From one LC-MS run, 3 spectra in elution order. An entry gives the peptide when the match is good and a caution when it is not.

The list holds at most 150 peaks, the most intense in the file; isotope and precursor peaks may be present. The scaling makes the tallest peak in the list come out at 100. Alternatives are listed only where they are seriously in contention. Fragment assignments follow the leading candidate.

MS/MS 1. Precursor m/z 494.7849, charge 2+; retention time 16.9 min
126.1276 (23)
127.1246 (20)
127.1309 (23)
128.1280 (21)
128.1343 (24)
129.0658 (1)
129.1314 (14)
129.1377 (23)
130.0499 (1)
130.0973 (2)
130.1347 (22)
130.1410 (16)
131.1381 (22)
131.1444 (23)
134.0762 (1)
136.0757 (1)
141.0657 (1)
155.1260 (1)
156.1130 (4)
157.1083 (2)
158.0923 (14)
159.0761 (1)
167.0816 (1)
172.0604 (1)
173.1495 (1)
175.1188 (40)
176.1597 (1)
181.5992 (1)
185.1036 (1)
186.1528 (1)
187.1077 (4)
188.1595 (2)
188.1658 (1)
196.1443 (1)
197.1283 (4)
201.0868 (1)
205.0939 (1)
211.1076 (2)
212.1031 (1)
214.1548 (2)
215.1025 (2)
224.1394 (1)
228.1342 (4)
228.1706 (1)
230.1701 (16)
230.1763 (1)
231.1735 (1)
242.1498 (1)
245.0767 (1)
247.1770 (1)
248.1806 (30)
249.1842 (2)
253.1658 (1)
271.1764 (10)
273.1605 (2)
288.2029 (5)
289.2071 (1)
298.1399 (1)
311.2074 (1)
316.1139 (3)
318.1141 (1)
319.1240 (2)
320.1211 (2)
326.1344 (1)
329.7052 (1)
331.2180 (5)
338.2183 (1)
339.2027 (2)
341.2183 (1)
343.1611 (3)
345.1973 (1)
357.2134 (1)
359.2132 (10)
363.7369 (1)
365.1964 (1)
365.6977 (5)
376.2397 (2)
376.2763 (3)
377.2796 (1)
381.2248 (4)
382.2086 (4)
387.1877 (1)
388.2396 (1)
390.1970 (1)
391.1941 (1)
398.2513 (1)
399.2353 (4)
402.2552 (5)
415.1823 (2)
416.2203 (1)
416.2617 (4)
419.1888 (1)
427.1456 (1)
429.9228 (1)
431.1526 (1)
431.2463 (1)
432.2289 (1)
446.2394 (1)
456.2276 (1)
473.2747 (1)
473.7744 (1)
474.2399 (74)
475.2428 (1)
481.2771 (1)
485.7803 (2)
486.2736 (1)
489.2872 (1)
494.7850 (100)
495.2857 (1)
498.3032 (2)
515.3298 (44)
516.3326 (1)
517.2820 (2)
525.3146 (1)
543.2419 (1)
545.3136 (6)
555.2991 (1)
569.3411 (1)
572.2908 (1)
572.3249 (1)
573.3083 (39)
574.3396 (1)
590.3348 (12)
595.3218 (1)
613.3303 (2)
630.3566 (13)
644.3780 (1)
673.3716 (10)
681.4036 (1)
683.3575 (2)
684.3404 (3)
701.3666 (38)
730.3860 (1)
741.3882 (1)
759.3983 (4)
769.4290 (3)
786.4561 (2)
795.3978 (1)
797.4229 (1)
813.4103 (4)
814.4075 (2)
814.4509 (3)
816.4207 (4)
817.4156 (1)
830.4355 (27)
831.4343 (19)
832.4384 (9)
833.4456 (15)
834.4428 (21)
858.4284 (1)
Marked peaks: nothing assigned
ID: unknown

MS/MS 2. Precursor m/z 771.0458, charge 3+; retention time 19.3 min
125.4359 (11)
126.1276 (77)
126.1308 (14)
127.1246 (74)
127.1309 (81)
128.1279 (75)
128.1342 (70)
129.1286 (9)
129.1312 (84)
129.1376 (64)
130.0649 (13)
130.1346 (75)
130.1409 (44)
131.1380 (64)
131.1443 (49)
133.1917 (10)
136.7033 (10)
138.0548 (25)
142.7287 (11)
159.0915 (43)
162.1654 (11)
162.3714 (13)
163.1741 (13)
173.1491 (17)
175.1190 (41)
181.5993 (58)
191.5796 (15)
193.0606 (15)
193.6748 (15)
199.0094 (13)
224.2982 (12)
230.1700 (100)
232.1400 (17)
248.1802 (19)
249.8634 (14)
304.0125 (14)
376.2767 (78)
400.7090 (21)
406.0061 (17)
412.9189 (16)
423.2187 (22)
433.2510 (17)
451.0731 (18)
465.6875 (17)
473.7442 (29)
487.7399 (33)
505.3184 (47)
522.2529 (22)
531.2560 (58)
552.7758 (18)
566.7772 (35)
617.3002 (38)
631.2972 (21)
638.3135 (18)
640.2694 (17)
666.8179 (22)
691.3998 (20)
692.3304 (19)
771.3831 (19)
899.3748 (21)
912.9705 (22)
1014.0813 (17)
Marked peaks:
376.2767 y1
505.3184 y2
691.3998 y3
423.2187 b5^2
487.7399 b6^2
531.2560 b7^2
566.7772 b8^2
631.2972 b9^2
666.8179 b10^2
617.3002 y9-NH3^2
522.2529 b7-H2O^2
159.0915 immonium W
230.1700 whole tag
126.1276 reporter
126.1308 reporter
127.1246 reporter
127.1309 reporter
128.1279 reporter
128.1342 reporter
129.1286 reporter
129.1312 reporter
129.1376 reporter
130.1346 reporter
130.1409 reporter
131.1380 reporter
131.1443 reporter
ID: [TMT6plex]-REESNESAEASSNWEK[TMT6plex] (98%)
Modifications: a TMT 6/10/11-plex tag on the N-terminus and a TMT 6/10/11-plex tag on K16; Formula: C90[13C]8H153N25[15N]2O37; Stretches of unproven order: R1-N5, S11-N13

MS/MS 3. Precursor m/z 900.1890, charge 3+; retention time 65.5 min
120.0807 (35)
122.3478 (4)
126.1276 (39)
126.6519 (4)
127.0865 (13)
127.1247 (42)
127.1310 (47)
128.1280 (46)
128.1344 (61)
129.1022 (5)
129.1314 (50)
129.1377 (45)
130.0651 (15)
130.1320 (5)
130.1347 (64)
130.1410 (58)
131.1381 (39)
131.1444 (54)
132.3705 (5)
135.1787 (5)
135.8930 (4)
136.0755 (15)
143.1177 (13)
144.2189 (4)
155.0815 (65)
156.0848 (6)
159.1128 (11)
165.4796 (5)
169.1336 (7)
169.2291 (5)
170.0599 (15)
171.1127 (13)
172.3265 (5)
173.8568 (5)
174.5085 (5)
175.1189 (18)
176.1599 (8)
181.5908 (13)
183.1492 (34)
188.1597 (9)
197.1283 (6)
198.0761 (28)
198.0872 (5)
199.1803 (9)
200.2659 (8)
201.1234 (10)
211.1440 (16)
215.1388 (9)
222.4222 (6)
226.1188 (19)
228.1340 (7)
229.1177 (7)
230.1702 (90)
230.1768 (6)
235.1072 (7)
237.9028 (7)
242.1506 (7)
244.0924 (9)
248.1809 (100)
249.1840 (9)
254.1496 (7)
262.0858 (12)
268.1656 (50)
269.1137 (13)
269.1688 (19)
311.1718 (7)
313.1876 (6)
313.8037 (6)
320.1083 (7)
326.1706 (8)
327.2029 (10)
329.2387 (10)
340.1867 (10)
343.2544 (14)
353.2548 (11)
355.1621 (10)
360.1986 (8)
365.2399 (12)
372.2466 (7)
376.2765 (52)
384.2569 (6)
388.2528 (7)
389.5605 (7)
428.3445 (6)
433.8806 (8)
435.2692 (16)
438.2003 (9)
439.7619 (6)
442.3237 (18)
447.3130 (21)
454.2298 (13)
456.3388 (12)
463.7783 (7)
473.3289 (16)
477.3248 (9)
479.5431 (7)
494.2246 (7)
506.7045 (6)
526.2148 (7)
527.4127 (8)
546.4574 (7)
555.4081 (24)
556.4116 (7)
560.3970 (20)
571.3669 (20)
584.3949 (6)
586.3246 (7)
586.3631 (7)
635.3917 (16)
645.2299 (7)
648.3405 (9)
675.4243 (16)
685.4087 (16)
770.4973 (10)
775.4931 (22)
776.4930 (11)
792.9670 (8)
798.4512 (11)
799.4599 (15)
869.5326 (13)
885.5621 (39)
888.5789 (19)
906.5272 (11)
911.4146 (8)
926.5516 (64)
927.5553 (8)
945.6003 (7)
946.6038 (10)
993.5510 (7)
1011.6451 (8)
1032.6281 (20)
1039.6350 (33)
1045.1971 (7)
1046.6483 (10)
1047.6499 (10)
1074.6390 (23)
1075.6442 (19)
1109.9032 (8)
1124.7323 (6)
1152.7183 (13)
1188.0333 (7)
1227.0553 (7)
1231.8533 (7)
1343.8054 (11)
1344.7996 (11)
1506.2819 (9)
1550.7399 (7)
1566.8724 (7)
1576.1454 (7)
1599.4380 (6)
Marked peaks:
376.2765 y1
477.3248 y2
635.3917 y4
798.4512 y5
329.2387 b1
442.3237 b2
555.4081 b3
775.4931 b5
888.5789 b6
945.6003 b7
1074.6390 b8
527.4127 a3
1046.6483 a8
120.0807 immonium F
136.0755 immonium Y
230.1702 whole tag
126.1276 reporter
127.1247 reporter
127.1310 reporter
128.1280 reporter
128.1344 reporter
129.1314 reporter
129.1377 reporter
130.1320 reporter
130.1347 reporter
130.1410 reporter
131.1381 reporter
131.1444 reporter
556.4116 b3 13C
776.4930 b5 13C
1047.6499 a8 13C
1075.6442 b8 13C
ID: [TMT6plex]-VLLYGLGEIFPIENIYSATK[TMT6plex] (95%)
Modifications: a TMT 6/10/11-plex tag on the N-terminus and a TMT 6/10/11-plex tag on K20; Formula: C123[13C]8H206N24[15N]2O34; Stretches of unproven order: Y4-G5, I9-I15, S17-A18
Probable second peptide in the scan: [TMT6plex]-LINGGIAGLIGVTC[Carbamidomethyl]VFPIDLAK[TMT6plex], charge 3, m/z 900.54; its peaks: y2 447.3130, b2 456.3388, y3 560.3970, y4 675.4243, y6 885.5621, y7 1032.6281

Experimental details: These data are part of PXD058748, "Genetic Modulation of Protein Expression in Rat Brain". Species of origin: Rattus norvegicus. Recorded for this sample: material: whole brain. The digestion used trypsin. Instrument: Orbitrap Fusion (fragmentation by HCD).